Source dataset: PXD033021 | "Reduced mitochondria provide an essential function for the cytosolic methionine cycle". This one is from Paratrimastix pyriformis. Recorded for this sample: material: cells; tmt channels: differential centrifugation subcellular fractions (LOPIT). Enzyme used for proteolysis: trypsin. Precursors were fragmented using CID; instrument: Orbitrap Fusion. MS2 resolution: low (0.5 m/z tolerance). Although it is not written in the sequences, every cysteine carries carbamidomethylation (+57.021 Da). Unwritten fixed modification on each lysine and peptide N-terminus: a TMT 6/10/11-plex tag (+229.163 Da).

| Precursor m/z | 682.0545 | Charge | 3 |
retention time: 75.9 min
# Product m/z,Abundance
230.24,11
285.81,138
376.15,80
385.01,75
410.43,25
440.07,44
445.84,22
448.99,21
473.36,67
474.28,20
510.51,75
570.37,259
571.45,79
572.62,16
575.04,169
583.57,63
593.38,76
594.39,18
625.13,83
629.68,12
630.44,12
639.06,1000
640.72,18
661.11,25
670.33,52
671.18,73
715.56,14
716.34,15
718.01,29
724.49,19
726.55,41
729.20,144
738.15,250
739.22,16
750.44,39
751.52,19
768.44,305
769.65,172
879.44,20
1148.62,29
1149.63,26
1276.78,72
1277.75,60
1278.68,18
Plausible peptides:
1) LLHPEAEEQPTPPK (prob. 99%)
Mods: only the fixed ones; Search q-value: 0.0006; From protein: UPF0769 protein C21orf59 (PAPYR_7799, A0ABQ8UFH2); Residues: 207-220; Neutral mass: 2043.142 Da
Explained peaks: 376.15 = y1+ +K, 473.36 = y2+ +P, 570.37 = y3+ +P, 285.81 = y3++, 768.44 = y5+ +PT, 448.99 = y6++ +Q, 726.55 = y11++, 593.38 = b3+ +LLH, 410.43 = b5++ +PE, 445.84 = b6++ +A, 510.51 = b7++ +E, 1148.62 = b8+ +E, 575.04 = b8++, 1276.78 = b9+ +Q, 639.06 = b9++, 738.15 = b11++ +PT, 750.44 = y5-H2O+, 879.44 = y6-NH3+, 729.20 = b11-H2O++ or b11-NH3++, 474.28 = y2+ M+1, 571.45 = y3+ M+1, 594.39 = b3+ M+1, 751.52 = y5-H2O+ M+1, 1149.63 = b8+ M+1, 1277.75 = b9+ M+1